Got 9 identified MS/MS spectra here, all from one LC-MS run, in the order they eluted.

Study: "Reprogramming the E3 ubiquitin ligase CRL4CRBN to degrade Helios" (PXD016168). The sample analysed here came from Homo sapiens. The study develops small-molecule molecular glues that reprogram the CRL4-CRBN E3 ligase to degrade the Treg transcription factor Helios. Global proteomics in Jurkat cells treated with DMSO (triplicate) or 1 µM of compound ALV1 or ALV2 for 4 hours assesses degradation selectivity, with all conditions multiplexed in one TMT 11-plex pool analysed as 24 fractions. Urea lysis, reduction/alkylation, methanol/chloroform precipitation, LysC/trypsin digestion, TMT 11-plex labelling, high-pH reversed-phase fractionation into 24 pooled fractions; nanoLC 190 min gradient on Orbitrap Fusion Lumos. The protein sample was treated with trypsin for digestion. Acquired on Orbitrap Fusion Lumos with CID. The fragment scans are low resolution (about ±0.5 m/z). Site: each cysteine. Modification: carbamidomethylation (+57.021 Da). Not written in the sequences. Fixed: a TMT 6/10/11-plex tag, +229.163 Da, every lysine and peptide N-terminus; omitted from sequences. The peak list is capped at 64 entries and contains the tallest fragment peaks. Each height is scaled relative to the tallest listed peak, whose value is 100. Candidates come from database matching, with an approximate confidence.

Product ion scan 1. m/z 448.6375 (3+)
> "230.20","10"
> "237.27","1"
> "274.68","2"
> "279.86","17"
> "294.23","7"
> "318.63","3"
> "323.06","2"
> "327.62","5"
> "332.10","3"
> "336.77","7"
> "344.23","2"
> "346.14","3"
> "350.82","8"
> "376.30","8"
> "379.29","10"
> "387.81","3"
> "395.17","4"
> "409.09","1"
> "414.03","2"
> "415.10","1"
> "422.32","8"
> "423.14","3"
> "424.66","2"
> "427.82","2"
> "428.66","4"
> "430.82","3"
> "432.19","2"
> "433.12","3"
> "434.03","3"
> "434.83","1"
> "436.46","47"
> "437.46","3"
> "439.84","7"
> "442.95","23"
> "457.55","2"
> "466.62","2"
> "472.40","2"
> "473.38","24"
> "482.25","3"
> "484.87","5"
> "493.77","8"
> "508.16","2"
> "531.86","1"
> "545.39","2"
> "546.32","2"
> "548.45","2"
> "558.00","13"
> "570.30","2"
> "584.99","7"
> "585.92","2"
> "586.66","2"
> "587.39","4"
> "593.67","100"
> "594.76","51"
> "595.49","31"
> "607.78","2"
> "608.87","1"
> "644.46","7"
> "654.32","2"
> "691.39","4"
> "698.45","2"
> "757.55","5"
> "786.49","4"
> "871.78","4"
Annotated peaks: 376.30 y1+ | 473.38 y2+ | 587.39 y4+ | 294.23 y4++ | 350.82 y5++ | 644.46 b2+ | 757.55 b3+ | 379.29 b3++ | 436.46 b5++ | 484.87 b6++ | 442.95 precursor-H2O+++
Best hit: GKLGGPK
Assignment confidence: highly likely
Other possibilities: none
PTMs: only the fixed ones
Measured neutral mass: 1342.891 Da

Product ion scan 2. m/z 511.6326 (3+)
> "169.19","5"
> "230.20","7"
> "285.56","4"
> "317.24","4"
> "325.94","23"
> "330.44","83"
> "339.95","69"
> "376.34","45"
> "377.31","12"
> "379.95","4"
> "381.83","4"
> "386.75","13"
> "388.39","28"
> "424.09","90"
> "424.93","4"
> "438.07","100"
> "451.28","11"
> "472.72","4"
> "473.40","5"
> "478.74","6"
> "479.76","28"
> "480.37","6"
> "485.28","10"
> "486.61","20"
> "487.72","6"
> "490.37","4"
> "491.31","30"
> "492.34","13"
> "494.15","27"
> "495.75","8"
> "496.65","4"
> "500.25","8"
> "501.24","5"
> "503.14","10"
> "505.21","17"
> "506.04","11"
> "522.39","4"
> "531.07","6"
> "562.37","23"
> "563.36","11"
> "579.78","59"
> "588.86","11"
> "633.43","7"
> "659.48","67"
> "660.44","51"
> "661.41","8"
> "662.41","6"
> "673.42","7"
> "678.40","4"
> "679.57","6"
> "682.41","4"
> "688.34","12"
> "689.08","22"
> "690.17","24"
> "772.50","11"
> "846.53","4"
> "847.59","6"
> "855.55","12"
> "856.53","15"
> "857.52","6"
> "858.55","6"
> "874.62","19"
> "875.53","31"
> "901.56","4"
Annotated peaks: 376.34 y1+ | 491.31 y2+ | 562.37 y3+ | 659.48 y4+ | 330.44 y4++ | 855.55 y6+ | 678.40 b3+ | 339.95 b3++ | 388.39 b4++ | 874.62 b5+ | 438.07 b5++ | 486.61 b6++ | 579.78 b8++ | 473.40 y2-H2O+ | 856.53 b5-H2O+ | 377.31 y1+ M+1 | 492.34 y2+ M+1 | 563.36 y3+ M+1
Best hit: RYEPVPADK
Assignment confidence: almost certain
Other possibilities: none
PTMs: only the fixed ones
Measured neutral mass: 1531.876 Da

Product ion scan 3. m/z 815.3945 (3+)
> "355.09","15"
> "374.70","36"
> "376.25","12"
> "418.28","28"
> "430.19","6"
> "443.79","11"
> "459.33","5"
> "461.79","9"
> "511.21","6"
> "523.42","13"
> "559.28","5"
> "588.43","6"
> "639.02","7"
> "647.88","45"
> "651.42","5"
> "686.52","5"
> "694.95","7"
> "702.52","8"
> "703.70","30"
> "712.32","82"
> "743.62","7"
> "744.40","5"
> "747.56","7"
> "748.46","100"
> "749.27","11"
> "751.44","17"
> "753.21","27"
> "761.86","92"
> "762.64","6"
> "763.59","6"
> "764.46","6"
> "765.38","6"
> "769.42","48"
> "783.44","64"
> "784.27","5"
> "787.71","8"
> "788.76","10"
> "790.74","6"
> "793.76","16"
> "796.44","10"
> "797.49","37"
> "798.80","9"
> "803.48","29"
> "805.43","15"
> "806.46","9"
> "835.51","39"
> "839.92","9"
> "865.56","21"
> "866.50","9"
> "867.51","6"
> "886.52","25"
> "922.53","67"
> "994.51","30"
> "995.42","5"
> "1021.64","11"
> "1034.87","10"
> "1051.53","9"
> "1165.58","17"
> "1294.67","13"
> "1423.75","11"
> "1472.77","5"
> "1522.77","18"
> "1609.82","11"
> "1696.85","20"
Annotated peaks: 376.25 y1+ | 523.42 y2+ | 651.42 y3+ | 748.46 y4+ | 374.70 y4++ | 835.51 y5+ | 418.28 y5++ | 922.53 y6+ | 461.79 y6++ | 1021.64 y7+ | 511.21 y7++ | 790.74 y12++ | 459.33 b2+ | 588.43 b3+ | 702.52 b4+ | 865.56 b5+ | 994.51 b6+ | 1051.53 b7+ | 1165.58 b8+ | 1294.67 b9+ | 647.88 b9++ | 1423.75 b10+ | 712.32 b10++ | 1522.77 b11+ | 761.86 b11++ | 1609.82 b12+ | 805.43 b12++ | 1696.85 b13+ | 1034.87 b16++ | 639.02 b9-H2O++ | 796.44 b12-H2O++ | 839.92 b13-H2O++ | 749.27 y4+ M+1 | 866.50 b5+ M+1 | 995.42 b6+ M+1
Best hit: TQENYEGNEEVSSPQM(ox)K
Assignment confidence: almost certain
Other possibilities: none
PTMs: oxidation on M16
Measured neutral mass: 2443.162 Da

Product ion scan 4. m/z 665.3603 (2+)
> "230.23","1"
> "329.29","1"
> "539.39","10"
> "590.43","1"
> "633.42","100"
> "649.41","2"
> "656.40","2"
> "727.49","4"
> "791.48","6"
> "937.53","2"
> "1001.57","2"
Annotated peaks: 539.39 y2+ | 1001.57 y6+ | 329.29 b1+ | 791.48 b5+ | 656.40 precursor-H2O++
Best hit: VAM(ox)EDYK
Assignment confidence: highly likely
Other possibilities: none
PTMs: oxidation on M3
Measured neutral mass: 1328.706 Da

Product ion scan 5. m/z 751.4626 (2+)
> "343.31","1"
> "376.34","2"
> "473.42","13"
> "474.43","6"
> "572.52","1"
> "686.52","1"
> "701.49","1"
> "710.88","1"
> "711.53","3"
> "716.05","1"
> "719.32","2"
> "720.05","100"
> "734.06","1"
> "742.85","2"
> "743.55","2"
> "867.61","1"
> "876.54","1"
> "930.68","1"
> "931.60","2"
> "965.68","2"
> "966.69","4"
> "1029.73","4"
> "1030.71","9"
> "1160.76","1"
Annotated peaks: 376.34 y1+ | 473.42 y2+ | 572.52 y3+ | 930.68 b7+ | 1029.73 b8+ | 743.55 b5-NH3+
Best hit: INGM(ox)VGLVPK
Assignment confidence: highly likely
Other possibilities: none
PTMs: oxidation on M4
Measured neutral mass: 1500.911 Da

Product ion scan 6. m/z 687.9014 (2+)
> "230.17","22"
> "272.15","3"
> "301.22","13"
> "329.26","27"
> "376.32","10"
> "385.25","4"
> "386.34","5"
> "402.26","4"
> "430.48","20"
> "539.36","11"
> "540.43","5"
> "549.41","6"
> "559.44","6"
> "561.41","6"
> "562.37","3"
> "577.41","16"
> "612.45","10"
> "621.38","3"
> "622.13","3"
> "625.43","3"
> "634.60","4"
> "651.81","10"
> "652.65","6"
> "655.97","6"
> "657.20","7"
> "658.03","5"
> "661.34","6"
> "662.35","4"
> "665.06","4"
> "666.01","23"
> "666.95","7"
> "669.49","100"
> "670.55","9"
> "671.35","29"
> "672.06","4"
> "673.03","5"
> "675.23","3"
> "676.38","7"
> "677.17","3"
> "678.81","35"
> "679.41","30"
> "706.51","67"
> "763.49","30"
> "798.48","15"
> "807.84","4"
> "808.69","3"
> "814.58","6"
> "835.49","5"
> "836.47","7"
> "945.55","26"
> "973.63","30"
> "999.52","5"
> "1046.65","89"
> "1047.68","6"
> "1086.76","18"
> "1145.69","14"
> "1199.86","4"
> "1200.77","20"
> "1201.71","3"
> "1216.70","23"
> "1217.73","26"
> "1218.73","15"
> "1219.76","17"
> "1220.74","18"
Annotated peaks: 402.26 y3+ | 612.45 y5+ | 669.49 y6+ | 798.48 y7+ | 945.55 y8+ | 1046.65 y9+ | 329.26 b1+ | 430.48 b2+ | 577.41 b3+ | 706.51 b4+ | 763.49 b5+ | 973.63 b7+ | 1086.76 b8+ | 1200.77 b9+ | 272.15 y2-NH3+ | 385.25 y3-NH3+ | 559.44 b3-H2O+ | 301.22 a1+ | 549.41 a3+ | 678.81 precursor-H2O++ | 670.55 y6+ M+1 | 1047.68 y9+ M+1 | 1201.71 b9+ M+1
Best hit: VTFEGPLLNR
Assignment confidence: almost certain
Other possibilities: none
PTMs: only the fixed ones
Measured neutral mass: 1373.788 Da

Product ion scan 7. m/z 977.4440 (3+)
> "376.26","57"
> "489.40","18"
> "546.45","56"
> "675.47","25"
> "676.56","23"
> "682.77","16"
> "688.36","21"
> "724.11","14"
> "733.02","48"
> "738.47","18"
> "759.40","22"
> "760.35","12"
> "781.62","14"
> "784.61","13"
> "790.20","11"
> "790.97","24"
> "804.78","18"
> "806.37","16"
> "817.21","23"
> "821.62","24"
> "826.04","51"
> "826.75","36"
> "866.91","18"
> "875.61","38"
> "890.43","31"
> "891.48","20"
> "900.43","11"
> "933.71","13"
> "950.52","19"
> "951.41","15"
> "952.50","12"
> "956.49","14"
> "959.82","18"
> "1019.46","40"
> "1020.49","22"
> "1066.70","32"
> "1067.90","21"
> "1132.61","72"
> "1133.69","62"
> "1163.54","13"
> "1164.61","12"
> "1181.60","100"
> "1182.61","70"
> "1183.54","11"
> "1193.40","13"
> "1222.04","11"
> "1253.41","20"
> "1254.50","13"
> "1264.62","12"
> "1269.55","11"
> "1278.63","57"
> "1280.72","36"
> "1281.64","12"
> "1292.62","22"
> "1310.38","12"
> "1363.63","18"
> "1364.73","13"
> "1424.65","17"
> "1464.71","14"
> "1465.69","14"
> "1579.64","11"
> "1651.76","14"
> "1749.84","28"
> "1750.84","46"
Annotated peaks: 376.26 y1+ | 489.40 y2+ | 546.45 y3+ | 675.47 y4+ | 1066.70 y7+ | 1181.60 y8+ | 1280.72 y9+ | 784.61 y12++ | 956.49 y15++ | 688.36 b4+ | 759.40 b5+ | 890.43 b6+ | 1019.46 b7+ | 1132.61 b8+ | 1292.62 b9+ | 1363.63 b10+ | 1464.71 b11+ | 733.02 b11++ | 1579.64 b12+ | 826.04 b13++ | 1749.84 b14+ | 875.61 b14++ | 1193.40 b19++ | 1163.54 y8-H2O+ | 724.11 b11-H2O++ | 781.62 b12-H2O++ | 1264.62 a9+ | 760.35 b5+ M+1 | 891.48 b6+ M+1 | 1020.49 b7+ M+1 | 1067.90 y7+ M+1 | 1133.69 b8+ M+1 | 1182.61 y8+ M+1 | 1281.64 y9+ M+1 | 1364.73 b10+ M+1 | 1465.69 b11+ M+1
Best hit: DPDMAMEICATDAVDDM(ox)EEGLK
Assignment confidence: almost certain
Other possibilities: none
PTMs: oxidation on M17
Measured neutral mass: 2929.310 Da

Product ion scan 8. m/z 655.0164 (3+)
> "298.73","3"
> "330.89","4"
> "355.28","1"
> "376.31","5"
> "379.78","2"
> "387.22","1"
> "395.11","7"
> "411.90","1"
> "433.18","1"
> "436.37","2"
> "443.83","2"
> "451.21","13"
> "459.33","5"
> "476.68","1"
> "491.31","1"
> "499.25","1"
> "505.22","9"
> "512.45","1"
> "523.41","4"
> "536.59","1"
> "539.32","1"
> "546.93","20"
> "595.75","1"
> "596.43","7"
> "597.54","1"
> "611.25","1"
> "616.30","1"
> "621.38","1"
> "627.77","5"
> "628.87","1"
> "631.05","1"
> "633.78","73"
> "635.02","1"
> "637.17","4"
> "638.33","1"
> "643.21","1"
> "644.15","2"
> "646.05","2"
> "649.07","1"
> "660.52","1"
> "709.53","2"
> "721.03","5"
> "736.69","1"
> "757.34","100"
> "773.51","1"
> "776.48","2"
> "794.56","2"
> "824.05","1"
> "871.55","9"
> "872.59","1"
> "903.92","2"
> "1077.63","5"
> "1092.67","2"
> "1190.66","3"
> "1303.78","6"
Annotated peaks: 376.31 y1+ | 523.41 y2+ | 330.89 y3++ | 1077.63 b6+ | 1190.66 b7+ | 1303.78 b8+ | 721.03 b9++ | 794.56 b10++
Best hit: SLWCWDLLHM(ox)K
Assignment confidence: highly likely
Other possibilities: none
PTMs: oxidation on M10
Measured neutral mass: 1962.027 Da

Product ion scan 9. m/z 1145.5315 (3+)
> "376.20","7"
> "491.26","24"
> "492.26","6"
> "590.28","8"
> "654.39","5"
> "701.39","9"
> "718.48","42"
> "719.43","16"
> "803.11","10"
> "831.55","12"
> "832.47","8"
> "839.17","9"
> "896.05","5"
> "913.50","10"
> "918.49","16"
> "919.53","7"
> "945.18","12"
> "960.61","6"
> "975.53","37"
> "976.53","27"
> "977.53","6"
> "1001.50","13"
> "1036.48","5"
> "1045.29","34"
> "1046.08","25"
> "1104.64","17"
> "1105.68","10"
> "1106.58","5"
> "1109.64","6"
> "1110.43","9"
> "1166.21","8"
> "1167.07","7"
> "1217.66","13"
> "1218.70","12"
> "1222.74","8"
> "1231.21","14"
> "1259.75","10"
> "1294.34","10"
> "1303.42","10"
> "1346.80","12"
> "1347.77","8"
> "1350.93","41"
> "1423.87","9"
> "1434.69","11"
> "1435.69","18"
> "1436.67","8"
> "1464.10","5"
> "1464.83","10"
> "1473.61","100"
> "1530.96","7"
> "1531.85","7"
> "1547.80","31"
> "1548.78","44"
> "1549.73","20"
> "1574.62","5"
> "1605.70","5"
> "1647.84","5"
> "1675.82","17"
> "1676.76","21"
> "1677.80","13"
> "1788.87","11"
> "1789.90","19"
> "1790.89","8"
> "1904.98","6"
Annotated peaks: 376.20 y3+ | 491.26 y4+ | 590.28 y5+ | 718.48 y6+ | 831.55 y7+ | 918.49 y8+ | 975.53 y9+ | 1104.64 y10+ | 1217.66 y11+ | 1346.80 y12+ | 960.61 b5+ | 1434.69 b9+ | 1547.80 b10+ | 803.11 b11++ | 1675.82 b12+ | 1788.87 b13+ | 1045.29 b16++ | 1109.64 b17++ | 1166.21 b18++ | 701.39 y6-NH3+ | 1647.84 a12+ | 492.26 y4+ M+1 | 719.43 y6+ M+1 | 832.47 y7+ M+1 | 919.53 y8+ M+1 | 976.53 y9+ M+1 | 1105.68 y10+ M+1 | 1218.70 y11+ M+1 | 1347.77 y12+ M+1 | 1676.76 b12+ M+1
Best hit: FYEQYDDDEIGALDNAELEGSIQVDSNR
Assignment confidence: almost certain
Other possibilities: none
PTMs: only the fixed ones
Measured neutral mass: 3433.573 Da